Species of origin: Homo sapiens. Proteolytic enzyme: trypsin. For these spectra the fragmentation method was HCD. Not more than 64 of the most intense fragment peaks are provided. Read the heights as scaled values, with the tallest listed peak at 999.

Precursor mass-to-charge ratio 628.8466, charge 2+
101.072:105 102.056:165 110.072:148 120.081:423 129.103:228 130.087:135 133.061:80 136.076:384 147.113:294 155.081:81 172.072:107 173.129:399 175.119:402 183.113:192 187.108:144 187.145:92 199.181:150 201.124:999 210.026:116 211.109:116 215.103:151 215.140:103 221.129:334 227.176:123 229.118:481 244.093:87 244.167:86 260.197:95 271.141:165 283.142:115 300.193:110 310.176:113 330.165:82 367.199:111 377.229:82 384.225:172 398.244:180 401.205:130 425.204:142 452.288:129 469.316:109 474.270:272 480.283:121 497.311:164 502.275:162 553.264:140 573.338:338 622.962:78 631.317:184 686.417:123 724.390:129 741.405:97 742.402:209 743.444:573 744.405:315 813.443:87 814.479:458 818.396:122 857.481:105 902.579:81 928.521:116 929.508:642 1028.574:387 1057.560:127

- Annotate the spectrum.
  175.12 = y1+ +R, 474.27 = y4+ +GLE, 573.34 = y5+ +V, 686.42 = y6+ +L, 743.44 = y7+ +G, 814.48 = y8+ +A, 929.51 = y9+ +D, 1028.57 = y10+ +V, 229.12 = b2+ +EV, 211.11 = b2-H2O+, 310.18 = b3-H2O+, 425.20 = b4-H2O+, 553.26 = b6-H2O+, 102.06 = a1+, 201.12 = a2+, 300.19 = a3+, 187.11 = int(VD-CO), 215.10 = int(VD), 244.09 = int(DAG)

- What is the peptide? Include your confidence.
  1) EVVDAGLVGLER (0.99)

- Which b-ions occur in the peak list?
  b2.